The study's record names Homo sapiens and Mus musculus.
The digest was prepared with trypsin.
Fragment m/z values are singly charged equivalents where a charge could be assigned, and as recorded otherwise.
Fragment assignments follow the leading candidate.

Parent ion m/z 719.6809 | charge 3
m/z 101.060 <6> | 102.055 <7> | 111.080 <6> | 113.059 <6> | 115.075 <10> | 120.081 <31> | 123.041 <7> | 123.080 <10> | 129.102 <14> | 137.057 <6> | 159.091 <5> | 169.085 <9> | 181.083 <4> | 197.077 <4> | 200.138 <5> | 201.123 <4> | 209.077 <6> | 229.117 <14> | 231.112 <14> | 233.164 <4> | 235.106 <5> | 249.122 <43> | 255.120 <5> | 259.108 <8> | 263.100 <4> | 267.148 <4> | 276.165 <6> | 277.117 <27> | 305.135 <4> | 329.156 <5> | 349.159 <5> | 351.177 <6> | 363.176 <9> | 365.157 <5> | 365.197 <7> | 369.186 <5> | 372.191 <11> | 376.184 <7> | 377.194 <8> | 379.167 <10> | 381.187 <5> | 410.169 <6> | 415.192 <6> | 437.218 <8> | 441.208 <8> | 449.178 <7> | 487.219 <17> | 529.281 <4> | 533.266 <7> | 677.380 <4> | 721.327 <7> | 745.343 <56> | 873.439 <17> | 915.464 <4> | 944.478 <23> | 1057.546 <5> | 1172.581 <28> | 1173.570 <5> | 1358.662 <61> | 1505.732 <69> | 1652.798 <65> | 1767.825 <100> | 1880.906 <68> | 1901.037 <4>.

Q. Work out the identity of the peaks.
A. {"276.17": "y2 +TR", "533.27": "y4 +QE", "745.34": "y6 +PD", "873.44": "y7 +K", "437.22": "y7²⁺", "944.48": "y8 +A", "529.28": "y9²⁺ +I", "1172.58": "y10 +D", "1358.66": "y11 +W", "1505.73": "y12 +F", "1652.80": "y13 +F", "1767.83": "y14 +D", "1880.91": "y15 +L", "277.12": "b2 +EF", "259.11": "b2-H2O", "372.19": "b3-H2O", "487.22": "b4-H2O", "102.06": "a1", "249.12": "a2", "200.14": "internal-AK", "201.12": "internal-LD-CO", "229.12": "internal-LD", "235.11": "internal-DF-CO", "263.10": "internal-DF", "376.18": "internal-FLD", "410.17": "internal-DFF", "415.19": "internal-WDI", "449.18": "internal-FWD", "120.08": "imm F", "159.09": "imm W"}

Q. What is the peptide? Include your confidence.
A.
#1 EFLDFFWDIAKPDQETR	confident